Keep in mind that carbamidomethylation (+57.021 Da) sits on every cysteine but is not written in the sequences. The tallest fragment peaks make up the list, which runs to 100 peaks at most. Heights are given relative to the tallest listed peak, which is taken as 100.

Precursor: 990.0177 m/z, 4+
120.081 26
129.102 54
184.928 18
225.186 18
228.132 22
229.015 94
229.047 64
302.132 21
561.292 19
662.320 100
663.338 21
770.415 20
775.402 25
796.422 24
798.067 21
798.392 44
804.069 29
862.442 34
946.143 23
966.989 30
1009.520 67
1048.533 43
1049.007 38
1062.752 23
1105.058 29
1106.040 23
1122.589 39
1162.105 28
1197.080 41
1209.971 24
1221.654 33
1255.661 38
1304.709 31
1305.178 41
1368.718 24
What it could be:
  KPLFGPGYTGIRNLGNSCYLNSVVQVLFSIPDFQR 0.90
Modifications: only the fixed ones | Theoretical neutral mass: 3956.0407 Da | Cleavages seen: 11 of 34 | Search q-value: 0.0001 | From protein: Ubiquitin carboxyl-terminal hydrolase 5 (USP5, P45974) | Protein positions: 318-352 | Protein's organism: Homo sapiens
Peak annotations: 120.08 is imm(F) | 228.13 is NL internal | 662.32 is y5 | 775.40 is y6 | 804.07 is b22^3+ | 862.44 is y7 | 966.99 is b18^2+ | 1009.52 is y8 | 1048.53 is b19^2+ | 1105.06 is b20^2+ | 1122.59 is y9 | 1162.11 is b21^2+ | 1197.08 is b22-NH3^2+ | 1221.65 is y10 | 1368.72 is b25^2+

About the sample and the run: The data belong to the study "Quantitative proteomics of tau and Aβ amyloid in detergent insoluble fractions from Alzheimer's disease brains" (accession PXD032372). The sample is from Homo sapiens. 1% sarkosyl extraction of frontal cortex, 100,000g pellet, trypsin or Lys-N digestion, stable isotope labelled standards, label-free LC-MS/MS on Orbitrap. Sample details: material: frontal cortex; clinical group: Alzheimer's disease. Proteins were subjected to digestion with Lys-N. Spectra were acquired by HCD fragmentation; the instrument was Orbitrap Eclipse.